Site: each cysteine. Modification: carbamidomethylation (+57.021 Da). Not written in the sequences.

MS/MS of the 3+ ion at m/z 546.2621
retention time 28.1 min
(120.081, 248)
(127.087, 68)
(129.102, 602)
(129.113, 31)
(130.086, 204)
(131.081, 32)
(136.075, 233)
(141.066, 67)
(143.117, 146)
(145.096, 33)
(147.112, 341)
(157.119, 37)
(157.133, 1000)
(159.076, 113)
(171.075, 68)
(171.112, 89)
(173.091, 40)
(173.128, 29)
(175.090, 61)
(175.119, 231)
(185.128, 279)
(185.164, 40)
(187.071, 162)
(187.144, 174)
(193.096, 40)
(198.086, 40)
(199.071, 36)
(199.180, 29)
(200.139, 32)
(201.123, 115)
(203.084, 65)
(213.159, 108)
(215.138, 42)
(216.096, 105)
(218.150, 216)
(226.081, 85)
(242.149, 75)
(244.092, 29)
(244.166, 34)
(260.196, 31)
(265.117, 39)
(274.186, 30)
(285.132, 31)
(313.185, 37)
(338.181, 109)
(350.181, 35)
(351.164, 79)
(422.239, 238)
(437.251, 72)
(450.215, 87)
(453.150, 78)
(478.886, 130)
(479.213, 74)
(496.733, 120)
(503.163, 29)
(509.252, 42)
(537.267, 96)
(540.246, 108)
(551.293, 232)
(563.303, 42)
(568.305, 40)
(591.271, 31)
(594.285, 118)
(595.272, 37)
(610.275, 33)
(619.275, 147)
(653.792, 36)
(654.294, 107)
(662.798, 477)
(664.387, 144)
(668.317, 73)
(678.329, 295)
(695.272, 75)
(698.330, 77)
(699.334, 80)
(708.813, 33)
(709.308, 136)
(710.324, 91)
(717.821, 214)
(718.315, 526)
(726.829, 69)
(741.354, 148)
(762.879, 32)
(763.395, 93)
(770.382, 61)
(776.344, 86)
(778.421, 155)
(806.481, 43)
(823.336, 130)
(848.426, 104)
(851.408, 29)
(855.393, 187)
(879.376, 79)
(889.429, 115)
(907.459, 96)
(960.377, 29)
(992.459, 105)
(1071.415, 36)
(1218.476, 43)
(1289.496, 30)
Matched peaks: y1+ +K = 147.112, y2+ +A = 218.150, y4+ +GF = 422.239, y5+ +D = 537.267, y6+ +G = 594.285, y7+ +F = 741.354, y8+ +N = 855.393, y9+ +H = 992.459, y9++ = 496.733, y10++ +S = 540.246, y12++ +GT = 619.275, y13++ +S = 662.798, y14++ +Q = 726.829, b2+ +AL = 185.128, b3+ +Q = 313.185, b14++ = 710.324, y1-H2O+ = 129.102, y1-NH3+ = 130.086, y2-H2O+ = 200.139, y2-NH3+ = 201.123, y12-H2O++ = 610.275, y13-H2O++ = 653.792, y13-NH3++ = 654.294, y14-H2O++ = 717.821, y14-NH3++ = 718.315, a2+ = 157.133, int GT-CO = 131.081, int GT-H2O = 141.066, int GT = 159.076, int QS-H2O = 198.086, int QS = 216.096, int LQ = 242.149, imm. F = 120.081
Sequence: ALQSGTSHNFGDGFAK
Assignment confidence: firm
Alternative assignments: none found
PTMs: none
Elemental formula: C71H105N21O24
Precursor mass error: +0.2 ppm

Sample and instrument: Protease used: trypsin.